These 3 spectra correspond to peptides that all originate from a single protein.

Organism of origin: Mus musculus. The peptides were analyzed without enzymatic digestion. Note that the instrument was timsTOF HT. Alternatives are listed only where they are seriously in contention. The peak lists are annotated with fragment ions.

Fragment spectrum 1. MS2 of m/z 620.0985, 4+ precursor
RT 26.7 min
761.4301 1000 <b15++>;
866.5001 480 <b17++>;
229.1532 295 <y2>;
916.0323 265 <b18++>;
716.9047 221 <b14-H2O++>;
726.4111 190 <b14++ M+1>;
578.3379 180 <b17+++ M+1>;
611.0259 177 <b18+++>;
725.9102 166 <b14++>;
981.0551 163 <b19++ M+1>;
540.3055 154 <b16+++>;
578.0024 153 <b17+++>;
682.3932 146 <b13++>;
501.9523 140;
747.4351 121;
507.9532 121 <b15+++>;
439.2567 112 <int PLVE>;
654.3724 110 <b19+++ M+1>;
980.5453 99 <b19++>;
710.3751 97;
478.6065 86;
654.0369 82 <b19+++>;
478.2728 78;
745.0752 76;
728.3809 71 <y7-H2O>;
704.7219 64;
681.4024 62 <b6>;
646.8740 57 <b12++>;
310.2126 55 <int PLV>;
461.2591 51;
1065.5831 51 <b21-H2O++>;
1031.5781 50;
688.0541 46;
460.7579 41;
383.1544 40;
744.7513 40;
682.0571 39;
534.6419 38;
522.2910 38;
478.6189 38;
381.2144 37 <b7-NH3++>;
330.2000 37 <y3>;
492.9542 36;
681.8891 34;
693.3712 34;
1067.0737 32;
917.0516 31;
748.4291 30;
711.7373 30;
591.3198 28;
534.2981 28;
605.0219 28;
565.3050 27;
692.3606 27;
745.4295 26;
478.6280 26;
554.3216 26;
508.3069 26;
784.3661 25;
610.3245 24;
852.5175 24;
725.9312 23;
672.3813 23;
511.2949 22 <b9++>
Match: ARPVKEPRSLSAASAPLVETSTPL (prob. 99%)

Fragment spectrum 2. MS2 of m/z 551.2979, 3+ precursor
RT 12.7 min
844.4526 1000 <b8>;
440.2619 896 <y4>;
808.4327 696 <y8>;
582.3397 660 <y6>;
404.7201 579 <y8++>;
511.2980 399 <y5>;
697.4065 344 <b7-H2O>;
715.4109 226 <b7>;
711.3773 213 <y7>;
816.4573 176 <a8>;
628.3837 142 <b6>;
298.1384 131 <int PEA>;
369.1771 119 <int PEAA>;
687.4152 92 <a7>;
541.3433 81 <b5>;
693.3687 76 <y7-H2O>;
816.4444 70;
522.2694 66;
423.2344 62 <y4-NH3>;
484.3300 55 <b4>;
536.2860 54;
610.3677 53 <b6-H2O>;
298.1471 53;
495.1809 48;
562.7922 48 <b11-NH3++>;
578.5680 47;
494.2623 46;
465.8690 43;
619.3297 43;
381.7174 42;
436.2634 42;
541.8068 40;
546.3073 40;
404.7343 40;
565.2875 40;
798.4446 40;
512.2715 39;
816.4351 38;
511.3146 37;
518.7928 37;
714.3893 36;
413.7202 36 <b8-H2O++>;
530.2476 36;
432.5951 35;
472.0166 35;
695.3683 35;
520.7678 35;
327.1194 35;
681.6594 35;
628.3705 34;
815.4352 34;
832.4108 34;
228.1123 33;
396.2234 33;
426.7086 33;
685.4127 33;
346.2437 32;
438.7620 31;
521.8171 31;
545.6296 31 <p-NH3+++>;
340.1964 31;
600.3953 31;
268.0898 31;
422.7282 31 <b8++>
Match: RILTGSSEPEAAPAPR (prob. 99%)

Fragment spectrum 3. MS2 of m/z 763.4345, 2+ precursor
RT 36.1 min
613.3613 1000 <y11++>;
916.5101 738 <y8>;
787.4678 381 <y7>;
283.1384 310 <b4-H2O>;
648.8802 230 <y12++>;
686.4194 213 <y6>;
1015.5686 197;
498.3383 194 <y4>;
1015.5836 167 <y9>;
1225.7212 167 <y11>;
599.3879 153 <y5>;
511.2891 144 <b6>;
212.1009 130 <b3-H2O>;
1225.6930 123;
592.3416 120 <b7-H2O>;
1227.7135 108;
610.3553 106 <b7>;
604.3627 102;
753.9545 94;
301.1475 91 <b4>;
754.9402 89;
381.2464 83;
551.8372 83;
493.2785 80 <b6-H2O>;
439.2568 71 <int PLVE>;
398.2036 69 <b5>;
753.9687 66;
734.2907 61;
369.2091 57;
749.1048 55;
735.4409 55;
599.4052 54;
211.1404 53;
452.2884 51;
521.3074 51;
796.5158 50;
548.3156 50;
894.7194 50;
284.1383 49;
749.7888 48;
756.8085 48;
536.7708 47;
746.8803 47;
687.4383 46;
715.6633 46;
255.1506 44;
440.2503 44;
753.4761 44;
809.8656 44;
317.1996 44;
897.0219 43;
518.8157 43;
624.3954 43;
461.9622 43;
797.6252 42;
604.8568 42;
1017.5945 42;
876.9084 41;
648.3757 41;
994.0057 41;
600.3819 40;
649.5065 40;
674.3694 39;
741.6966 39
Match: AASAPLVETSTPLRL (prob. 99%)

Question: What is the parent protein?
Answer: ProSAAS (Pcsk1n, Q9QXV0).

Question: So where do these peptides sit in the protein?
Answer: ARPVKEPRSLSAASAPLVETSTPL (34-57), AASAPLVETSTPLRL (45-59), RILTGSSEPEAAPAPR (199-214).

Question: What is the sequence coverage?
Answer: 42 out of 258 residues (16%).